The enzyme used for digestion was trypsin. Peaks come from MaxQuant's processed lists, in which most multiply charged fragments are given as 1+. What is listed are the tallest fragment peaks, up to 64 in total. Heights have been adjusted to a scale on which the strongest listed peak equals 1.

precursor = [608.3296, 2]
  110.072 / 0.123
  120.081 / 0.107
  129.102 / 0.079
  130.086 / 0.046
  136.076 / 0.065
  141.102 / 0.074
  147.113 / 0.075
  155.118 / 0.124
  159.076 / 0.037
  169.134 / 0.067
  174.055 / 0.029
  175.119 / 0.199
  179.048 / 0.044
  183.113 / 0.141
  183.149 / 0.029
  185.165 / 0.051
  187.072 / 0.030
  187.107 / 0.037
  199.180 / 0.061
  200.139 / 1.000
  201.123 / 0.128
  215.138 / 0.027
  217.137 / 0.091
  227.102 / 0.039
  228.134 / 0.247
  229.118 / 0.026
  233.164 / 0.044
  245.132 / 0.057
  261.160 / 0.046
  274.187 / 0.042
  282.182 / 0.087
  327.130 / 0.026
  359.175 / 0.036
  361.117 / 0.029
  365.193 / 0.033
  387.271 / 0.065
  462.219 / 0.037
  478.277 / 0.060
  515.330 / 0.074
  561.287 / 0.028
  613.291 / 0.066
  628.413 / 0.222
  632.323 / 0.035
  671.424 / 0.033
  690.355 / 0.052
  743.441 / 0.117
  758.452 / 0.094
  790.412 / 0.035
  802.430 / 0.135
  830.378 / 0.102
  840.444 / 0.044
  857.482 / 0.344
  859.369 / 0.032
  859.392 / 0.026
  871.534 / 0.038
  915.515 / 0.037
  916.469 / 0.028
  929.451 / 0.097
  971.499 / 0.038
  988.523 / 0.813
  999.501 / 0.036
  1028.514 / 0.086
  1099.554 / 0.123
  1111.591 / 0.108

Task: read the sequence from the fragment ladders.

Precursor m/z 608.3296 at 2+ works out to 1214.645 Da neutral mass.

y ions: C-terminus first, starting mass water plus a proton (19.018):
y1 175.119: +156.101 = R
y2 274.187: +99.068 = V
y3 387.271: +113.084 = L/I
y4 515.330: +128.059 = Q
y5 628.413: +113.083 = L/I
y6 743.441: +115.028 = D
y7 857.482: +114.041 = N
y8 988.523: +131.041 = M
Between the last y ion and the whole peptide (MH+): 227.13 = possibly A + R, or L/I + N, or Q + V (order not shown)

From a start of one proton (1.007), the b ions read from the N-terminal end:
b2 228.134: +227.127 = possibly A + R, or L/I + N, or Q + V (order not shown)
b3 359.175: +131.041 = M

Putting the steps together: <227.127>MNDLQLVR. This is not a full sequence. Mass does not tell L from I, so L stands for either.

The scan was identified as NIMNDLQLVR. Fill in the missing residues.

Gap 227.127 -> NI (227.127)
Total: 1214.644 Da calculated, 1214.645 Da from the precursor.

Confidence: 0.99
Peaks accounted for: [(175.119, "y(1)"), (200.139, "a(2)"), (201.123, "int(DL-CO)"), (217.137, "int(IM-CO)"), (228.134, "b(2)"), (229.118, "int(DL)"), (245.132, "int(IM)"), (274.187, "y(2)"), (359.175, "b(3)"), (361.117, "int(MND)"), (387.271, "y(3)"), (515.330, "y(4)"), (628.413, "y(5)"), (743.441, "y(6)"), (857.482, "y(7)"), (971.499, "y(8)-NH3"), (988.523, "y(8)")]